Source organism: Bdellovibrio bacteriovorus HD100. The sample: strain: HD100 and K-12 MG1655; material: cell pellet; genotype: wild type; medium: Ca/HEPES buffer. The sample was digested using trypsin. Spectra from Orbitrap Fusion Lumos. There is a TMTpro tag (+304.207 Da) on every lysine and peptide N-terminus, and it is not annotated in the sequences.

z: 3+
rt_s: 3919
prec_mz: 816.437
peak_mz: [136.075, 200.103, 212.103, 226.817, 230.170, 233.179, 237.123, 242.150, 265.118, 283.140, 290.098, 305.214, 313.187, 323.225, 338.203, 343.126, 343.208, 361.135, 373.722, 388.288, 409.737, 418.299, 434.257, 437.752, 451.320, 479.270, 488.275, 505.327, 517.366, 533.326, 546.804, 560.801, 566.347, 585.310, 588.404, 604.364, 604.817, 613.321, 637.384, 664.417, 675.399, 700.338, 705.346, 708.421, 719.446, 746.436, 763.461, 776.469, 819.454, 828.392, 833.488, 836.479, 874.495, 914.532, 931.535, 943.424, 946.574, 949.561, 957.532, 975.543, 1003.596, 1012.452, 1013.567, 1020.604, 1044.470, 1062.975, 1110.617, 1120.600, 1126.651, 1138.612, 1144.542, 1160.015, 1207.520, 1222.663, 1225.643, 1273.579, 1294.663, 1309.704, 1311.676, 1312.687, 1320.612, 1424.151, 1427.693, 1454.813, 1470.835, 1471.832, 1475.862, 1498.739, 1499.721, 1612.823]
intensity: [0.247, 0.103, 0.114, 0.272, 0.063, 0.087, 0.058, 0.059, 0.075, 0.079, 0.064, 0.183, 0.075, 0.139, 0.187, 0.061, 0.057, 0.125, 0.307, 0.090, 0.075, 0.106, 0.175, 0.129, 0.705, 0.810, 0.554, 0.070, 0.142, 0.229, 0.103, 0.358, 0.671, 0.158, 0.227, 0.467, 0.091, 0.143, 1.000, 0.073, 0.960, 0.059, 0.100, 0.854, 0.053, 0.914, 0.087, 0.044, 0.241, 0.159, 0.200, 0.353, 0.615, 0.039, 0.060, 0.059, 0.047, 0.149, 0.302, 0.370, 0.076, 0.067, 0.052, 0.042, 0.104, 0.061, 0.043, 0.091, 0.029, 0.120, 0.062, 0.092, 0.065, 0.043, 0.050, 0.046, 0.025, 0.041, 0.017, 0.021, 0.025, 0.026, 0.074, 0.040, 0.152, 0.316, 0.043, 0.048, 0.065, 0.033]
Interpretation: EVAAAQTYSSDALQAADK, firm, 99%
Modified residues: only the fixed ones
Backbone bonds with an ion: 16 of 17
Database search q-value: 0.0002
From protein: PotD protein (potD, Q6MN45)
Location: 218-235
Assignments: 451.320 -> y1; 566.347 -> y2; 637.384 -> y3; 708.421 -> y4; 836.479 -> y5; 949.561 -> y6; 1020.604 -> y7; 1222.663 -> y9; 1309.704 -> y10; 434.257 -> b1; 533.326 -> b2; 604.364 -> b3; 675.399 -> b4; 746.436 -> b5; 874.495 -> b6; 975.543 -> b7; 1138.612 -> b8; 1225.643 -> b9; 1427.693 -> b11; 1498.739 -> b12; 819.454 -> y5-NH3; 409.737 -> y5-H2O++; 957.532 -> b7-H2O; 1120.600 -> b8-H2O; 1294.663 -> b10-H2O; 505.327 -> a2; 1110.617 -> a8; 200.103 -> AQ internal; 237.123 -> TY-CO internal; 242.150 -> LQ internal; 265.118 -> TY internal; 290.098 -> SSD internal; 313.187 -> ALQ internal; 361.135 -> SSDA internal; 136.075 -> immonium Y; 305.214 -> cleaved tag